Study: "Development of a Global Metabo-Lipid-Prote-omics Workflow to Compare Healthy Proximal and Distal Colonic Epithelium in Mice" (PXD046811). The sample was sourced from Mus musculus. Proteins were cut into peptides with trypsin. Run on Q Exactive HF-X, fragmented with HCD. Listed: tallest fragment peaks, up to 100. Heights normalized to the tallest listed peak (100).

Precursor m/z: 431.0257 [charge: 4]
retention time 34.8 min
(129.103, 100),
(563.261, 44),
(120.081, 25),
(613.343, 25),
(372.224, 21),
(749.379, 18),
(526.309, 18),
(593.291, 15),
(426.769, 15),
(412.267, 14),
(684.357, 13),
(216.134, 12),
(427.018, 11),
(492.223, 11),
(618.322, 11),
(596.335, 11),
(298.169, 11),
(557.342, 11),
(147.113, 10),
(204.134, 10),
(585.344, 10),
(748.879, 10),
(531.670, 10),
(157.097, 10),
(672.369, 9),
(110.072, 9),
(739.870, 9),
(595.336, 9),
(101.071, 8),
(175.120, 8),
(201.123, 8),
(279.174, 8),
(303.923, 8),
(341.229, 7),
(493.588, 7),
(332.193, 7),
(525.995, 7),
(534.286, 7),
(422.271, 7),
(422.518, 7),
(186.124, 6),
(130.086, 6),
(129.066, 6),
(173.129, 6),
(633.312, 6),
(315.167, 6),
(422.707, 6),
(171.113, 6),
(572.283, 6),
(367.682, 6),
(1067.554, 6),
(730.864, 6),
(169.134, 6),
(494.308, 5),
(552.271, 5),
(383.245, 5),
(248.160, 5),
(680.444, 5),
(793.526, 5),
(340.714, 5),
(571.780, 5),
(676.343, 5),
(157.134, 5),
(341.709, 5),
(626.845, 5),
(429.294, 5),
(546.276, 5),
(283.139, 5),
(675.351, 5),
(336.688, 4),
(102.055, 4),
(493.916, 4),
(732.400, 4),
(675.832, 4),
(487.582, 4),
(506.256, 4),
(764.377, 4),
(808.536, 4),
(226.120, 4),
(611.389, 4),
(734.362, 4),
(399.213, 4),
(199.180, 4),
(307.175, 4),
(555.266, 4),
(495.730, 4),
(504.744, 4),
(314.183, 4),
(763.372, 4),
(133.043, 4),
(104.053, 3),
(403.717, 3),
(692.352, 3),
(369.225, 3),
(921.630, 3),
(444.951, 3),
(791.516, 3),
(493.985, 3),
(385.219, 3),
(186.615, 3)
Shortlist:
1. KLTRPLVLKN(deam)GKPAGK, good
Calculated monoisotopic mass: 1720.0723 Da; Intensity explained: 28%; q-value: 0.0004; Protein: Copine-3 (Cpne3, Q8BT60); Protein positions: 110-125; Species: Mus musculus; Neutral mass: 1720.074 Da; Stretches of unproven order: L2-V7, P13-A14
Ion assignments: 147.113 (y1); 204.134 (y2); 372.224 (y4); 186.615 (y4^2); 557.342 (y6); 279.174 (y6^2); 672.369 (y7); 336.688 (y7^2); 531.670 (y15^3); 808.536 (b7); 921.630 (b8); 611.389 (b11^2); 129.103 (y1-H2O); 130.086 (y1-NH3); 186.124 (y2-H2O); 791.516 (b7-NH3); 426.769 (p-NH3^4); 427.018 (p-NH3^4+i)